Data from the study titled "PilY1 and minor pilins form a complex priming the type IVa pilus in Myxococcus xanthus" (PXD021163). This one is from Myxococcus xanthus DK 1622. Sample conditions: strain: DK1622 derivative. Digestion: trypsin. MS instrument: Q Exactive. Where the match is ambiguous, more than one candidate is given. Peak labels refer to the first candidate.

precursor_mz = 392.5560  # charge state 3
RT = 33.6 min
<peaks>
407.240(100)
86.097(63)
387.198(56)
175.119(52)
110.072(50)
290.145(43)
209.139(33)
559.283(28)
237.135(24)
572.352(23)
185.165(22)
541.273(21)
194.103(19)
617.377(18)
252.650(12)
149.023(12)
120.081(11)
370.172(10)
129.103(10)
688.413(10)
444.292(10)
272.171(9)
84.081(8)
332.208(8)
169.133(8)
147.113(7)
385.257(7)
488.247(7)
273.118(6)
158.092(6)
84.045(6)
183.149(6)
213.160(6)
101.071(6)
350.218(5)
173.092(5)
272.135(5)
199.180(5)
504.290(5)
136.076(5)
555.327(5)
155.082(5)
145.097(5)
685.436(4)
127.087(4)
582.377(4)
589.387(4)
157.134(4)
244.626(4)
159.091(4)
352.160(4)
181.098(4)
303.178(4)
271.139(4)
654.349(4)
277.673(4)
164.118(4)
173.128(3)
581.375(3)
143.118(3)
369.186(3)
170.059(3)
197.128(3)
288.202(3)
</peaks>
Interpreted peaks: y1 +R = 175.119; y2 +D = 290.145; y3 +P = 387.198; y3++ = 194.103; y4 +T = 488.247; y4++ = 244.626; y5 +A = 559.283; b2 +HV = 237.135; b3 +I = 350.218; b4 +G = 407.240; b5 +P = 504.290; b5++ = 252.650; b6 +I = 617.377; b7 +A = 688.413; y1-NH3 = 158.092; y2-H2O = 272.135; y2-NH3 = 273.118; y3-H2O = 369.186; y3-NH3 = 370.172; y5-H2O = 541.273; y5-H2O++ = 271.139; b3-H2O = 332.208; a2 = 209.139; internal GP-CO = 127.087; internal AT-CO = 145.097; internal GP = 155.082; internal AT = 173.092; internal VI-CO = 185.165; internal VI = 213.160; immonium L/I = 86.097; immonium H = 110.072
Best candidate: HVIGPIATPDR
Certainty: 0.99
Other candidates: n/a
PTMs: none
Chemical formula: C52H86N16O15
Theoretical neutral mass: 1174.6459 Da
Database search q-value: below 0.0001
Measured neutral mass: 1174.646 Da